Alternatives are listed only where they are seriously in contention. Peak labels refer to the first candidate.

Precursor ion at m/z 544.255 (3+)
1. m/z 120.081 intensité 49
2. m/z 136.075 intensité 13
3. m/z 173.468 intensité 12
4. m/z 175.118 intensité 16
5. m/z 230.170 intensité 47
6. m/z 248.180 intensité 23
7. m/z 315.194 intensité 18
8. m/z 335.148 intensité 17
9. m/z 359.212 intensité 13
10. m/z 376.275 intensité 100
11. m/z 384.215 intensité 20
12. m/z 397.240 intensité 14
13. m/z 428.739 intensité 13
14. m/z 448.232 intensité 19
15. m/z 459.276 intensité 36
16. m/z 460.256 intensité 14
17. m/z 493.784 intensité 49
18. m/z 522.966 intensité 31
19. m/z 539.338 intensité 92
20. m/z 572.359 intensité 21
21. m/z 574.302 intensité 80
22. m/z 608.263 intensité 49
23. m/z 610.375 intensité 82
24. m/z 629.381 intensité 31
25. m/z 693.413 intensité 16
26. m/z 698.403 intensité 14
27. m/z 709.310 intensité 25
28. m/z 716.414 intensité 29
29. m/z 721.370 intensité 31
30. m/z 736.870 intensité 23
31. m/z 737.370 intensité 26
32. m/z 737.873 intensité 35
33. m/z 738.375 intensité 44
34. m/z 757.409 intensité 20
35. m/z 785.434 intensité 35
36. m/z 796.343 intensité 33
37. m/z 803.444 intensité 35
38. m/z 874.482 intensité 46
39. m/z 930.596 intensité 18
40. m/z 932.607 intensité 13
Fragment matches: 120.081 [imm F]; 175.118 [y1]; 230.170 [cleaved tag]; 335.148 [y2]; 359.212 [b1]; 448.232 [y3]; 460.256 [b2]; 574.302 [b3]; 608.263 [y4]; 709.310 [y5]; 721.370 [b4]; 796.343 [y6]
Match: (+229.16)-ETNFNSTC(+57.02)IC(+57.02)R 99%
Explained intensity: 30%; Backbone bonds with an ion: 10 of 10; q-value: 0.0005; Species: Chaetomium thermophilum; Measured neutral mass: 1629.743 Da
Apparently also in the isolation window: (+229.16)-TQIGSSAM(+15.99)AYK(+229.16) (3+, m/z 544.30): 376.275 [y1]; 459.276 [b2]; 539.338 [y2]; 572.359 [b3]; 610.375 [y3]; 629.381 [b4]; 716.414 [b5]; 757.409 [y4]; 803.444 [b6]; 874.482 [b7]

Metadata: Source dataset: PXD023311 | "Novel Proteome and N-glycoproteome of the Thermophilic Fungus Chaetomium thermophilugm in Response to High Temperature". In terms of species, the sample is from Thermochaetoides thermophila. Recorded for this sample: strain: CGMCC 3.17990; material: mycelium; medium: CCM medium; time: 3 days growth; temperature: 30, 50 and 55 °C mixed in one TMT set; fraction: 18. Proteolytic enzyme: trypsin. Instrument used: Q Exactive Plus. Fragmentation used: HCD.